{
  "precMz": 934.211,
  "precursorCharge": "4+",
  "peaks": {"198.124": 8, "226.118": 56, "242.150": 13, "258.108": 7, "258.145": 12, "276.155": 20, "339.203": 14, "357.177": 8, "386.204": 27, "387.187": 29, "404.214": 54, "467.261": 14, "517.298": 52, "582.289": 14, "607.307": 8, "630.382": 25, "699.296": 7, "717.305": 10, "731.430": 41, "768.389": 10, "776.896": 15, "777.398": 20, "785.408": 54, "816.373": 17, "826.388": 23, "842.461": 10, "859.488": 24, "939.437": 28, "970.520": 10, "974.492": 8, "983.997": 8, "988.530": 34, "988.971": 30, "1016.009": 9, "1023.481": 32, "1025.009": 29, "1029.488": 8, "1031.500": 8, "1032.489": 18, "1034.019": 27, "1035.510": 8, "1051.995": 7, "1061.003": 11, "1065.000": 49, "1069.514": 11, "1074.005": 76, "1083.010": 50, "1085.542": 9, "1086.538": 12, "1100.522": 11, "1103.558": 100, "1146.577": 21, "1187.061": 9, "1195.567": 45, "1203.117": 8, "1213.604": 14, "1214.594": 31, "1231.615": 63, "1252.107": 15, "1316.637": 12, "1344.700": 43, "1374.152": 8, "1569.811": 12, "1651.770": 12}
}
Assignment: SGSVEQEVSKS(+79.97)PTRVPEVSTPQLQDEQTLIQEK (leaning); alternatively SGSVEQEVS(+79.97)KSPTRVPEVSTPQLQDEQTLIQEK (doubtful); alternatively SGSVEQEVSKSPT(+79.97)RVPEVSTPQLQDEQTLIQEK (doubtful)
Same sequence; the site is what is uncertain.
Neutral mass: 3732.815 Da
Annotation for the leading candidate: y2 at 276.155, y3 at 404.214, y4 at 517.298, y5 at 630.382, y6 at 731.430, y7 at 859.488, y8 at 988.530, y9 at 1103.558, y10 at 1231.615, y11 at 1344.700, y13 at 1569.811, y13 2+ at 785.408, b7 at 717.305, b8 at 816.373, b10 at 1031.500, b15 at 1651.770, b15 2+ at 826.388, b17 2+ at 939.437, b18 2+ at 988.971, b19 2+ at 1032.489, b20 2+ at 1083.010, b22 2+ at 1195.567, b23 2+ at 1252.107, y2-H2O at 258.145, y3-H2O at 386.204, y3-NH3 at 387.187, y7-NH3 at 842.461, y8-H2O at 970.520, y9-H2O at 1085.542, y9-NH3 at 1086.538, y10-H2O at 1213.604, y10-NH3 at 1214.594, y10-H2O 2+ at 607.307, y13-NH3 2+ at 776.896, b7-H2O at 699.296, b11-H3PO4 at 1100.522, b15-H3PO4 2+ at 777.398, b19-H2O 2+ at 1023.481, b20-H3PO4 2+ at 1034.019, b20-H2O 2+ at 1074.005, b22-H3PO4 2+ at 1146.577, b22-NH3 2+ at 1187.061, b23-H3PO4 2+ at 1203.117, internal-PQ-CO at 198.124, internal-PQ at 226.118, internal-QL at 242.150, internal-EQ at 258.108, internal-PQL at 339.203, internal-VEQ at 357.177, internal-PQLQ at 467.261, internal-PQLQD at 582.289

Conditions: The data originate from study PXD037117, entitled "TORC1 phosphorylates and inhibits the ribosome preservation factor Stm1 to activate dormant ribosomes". Species listed for the study: Saccharomyces cerevisiae and Homo sapiens. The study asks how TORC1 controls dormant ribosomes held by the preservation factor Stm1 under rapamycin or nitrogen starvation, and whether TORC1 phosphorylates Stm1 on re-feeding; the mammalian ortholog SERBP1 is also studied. Sample details: extract: phosphopeptides (Fe(III)-IMAC enrichment). Mass spectrometer: Orbitrap Fusion Lumos.